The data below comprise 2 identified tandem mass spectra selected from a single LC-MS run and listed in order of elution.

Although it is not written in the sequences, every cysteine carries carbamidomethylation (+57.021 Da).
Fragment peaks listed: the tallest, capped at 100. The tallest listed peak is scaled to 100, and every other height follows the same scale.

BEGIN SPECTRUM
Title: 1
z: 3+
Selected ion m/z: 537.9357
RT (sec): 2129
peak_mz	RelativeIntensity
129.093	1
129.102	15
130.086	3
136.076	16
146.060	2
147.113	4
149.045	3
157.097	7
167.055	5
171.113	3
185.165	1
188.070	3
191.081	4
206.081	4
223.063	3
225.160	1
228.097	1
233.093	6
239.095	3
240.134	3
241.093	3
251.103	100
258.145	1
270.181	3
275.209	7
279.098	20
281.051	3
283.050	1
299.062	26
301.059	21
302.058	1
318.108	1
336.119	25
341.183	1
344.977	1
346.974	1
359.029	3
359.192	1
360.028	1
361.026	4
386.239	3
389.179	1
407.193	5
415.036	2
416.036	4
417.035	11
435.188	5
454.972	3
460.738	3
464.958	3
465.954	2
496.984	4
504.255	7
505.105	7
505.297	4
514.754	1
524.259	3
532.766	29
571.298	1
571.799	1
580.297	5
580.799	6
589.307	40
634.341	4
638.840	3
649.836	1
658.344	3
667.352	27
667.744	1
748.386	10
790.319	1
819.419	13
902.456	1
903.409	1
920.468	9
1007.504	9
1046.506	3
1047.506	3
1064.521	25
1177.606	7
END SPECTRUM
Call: DYGVLGSTANETEKK
Est. probability: 0.99
Cleavages seen: 12 of 14
Neutral mass: 1610.785 Da
Peak identities: 147.11 is y1, 275.21 is y2, 505.30 is y4, 634.34 is y5, 748.39 is y6, 819.42 is y7, 920.47 is y8, 460.74 is y8++, 1007.50 is y9, 504.26 is y9++, 1064.52 is y10, 532.77 is y10++, 1177.61 is y11, 589.31 is y11++, 638.84 is y12++, 667.35 is y13++, 279.10 is b2, 336.12 is b3, 435.19 is b4, 129.10 is y1-H2O, 130.09 is y1-NH3, 386.24 is y3-H2O, 902.46 is y8-H2O, 1046.51 is y10-H2O, 1047.51 is y10-NH3, 580.30 is y11-H2O++, 580.80 is y11-NH3++, 658.34 is y13-H2O++, 318.11 is b3-H2O, 251.10 is a2, 407.19 is a4, 157.10 is internal-GV, 171.11 is internal-LG, 240.13 is internal-EK-H2O, 258.15 is internal-EK, 270.18 is internal-GVL, 341.18 is internal-TEK-H2O, 359.19 is internal-TEK, 136.08 is imm. Y

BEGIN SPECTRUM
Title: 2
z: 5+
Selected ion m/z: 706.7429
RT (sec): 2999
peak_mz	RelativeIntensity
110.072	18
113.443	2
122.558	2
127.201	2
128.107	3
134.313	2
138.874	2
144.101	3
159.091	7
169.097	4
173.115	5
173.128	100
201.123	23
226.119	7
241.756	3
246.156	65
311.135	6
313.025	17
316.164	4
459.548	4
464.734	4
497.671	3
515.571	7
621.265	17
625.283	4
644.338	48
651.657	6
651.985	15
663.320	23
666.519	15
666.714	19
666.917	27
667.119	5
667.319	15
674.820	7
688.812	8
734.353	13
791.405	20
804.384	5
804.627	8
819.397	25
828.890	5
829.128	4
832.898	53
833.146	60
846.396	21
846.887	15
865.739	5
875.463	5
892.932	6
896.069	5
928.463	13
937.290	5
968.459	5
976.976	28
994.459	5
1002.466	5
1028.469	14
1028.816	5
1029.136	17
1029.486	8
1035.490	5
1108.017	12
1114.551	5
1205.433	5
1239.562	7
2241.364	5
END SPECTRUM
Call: SLPQEEHIFTEQHPAFPQSPNWHFPVSDAR at M+1
Est. probability: 0.90
Cleavages seen: 11 of 29
Neutral mass: 3528.678 Da (M+1 peak)
Peak identities: 246.16 is y2, 644.34 is y6, 791.41 is y7, 928.46 is y8, 464.73 is y8++, 1114.55 is y9, 663.32 is y11++, 819.40 is y14++, 892.93 is y15++, 976.98 is y17++, 651.66 is y17+++, 865.74 is y22+++, 666.52 is y28^5, 201.12 is b2, 968.46 is y17-NH3++, 828.89 is b14-NH3++, 173.13 is a2, 169.10 is internal-PA, 226.12 is internal-PQ, 316.16 is internal-PAF, 621.27 is internal-PQEEH, 110.07 is imm. H, 159.09 is imm. W, 666.71 is y28^5 iso1, 666.92 is y28^5 iso2, 667.12 is y28^5 iso3

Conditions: Origin (species): Homo sapiens. Ion dissociation was performed by HCD.